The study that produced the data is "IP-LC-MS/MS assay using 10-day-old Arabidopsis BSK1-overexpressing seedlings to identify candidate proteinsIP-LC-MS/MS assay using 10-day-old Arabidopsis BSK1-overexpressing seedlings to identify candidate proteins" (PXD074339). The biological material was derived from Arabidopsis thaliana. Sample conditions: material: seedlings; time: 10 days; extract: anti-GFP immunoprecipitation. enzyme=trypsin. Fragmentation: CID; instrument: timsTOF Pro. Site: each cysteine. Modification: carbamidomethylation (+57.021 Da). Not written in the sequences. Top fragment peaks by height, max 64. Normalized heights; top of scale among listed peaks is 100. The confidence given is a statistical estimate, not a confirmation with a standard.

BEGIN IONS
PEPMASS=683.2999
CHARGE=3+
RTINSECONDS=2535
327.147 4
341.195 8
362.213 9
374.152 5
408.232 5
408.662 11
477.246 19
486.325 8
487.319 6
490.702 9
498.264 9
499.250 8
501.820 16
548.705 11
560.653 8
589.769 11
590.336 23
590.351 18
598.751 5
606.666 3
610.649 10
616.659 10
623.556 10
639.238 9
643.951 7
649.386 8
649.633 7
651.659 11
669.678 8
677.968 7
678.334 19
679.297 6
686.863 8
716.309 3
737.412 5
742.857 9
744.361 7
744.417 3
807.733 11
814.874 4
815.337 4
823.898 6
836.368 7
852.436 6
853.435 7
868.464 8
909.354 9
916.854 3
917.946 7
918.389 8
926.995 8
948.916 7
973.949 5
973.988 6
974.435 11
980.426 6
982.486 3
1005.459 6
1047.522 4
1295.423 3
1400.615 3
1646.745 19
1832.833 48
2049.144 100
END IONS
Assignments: 408.66: b(6)-NH3++, 477.25: y(4), 590.34: y(5), 598.75: b(9)++, 649.63: y(15)+++, 737.41: y(6), 814.87: y(13)-H2O++, 815.34: b(6)-H2O, 852.44: y(7), 853.44: y(7) isotope, 973.95: y(15)++, 1646.75: y(13), 1832.83: y(14)
Peptide candidates:
1. TNWCDRYAEDFISNTR: 90%
PTMs: only the fixed ones
Elemental formula: C87H126N26O30S
Monoisotopic mass: 2046.8854 Da
Bond coverage: 7 of 15
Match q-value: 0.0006
Neutral mass: 2046.878 Da
Order not shown by the fragments: C4-E9, S13-R16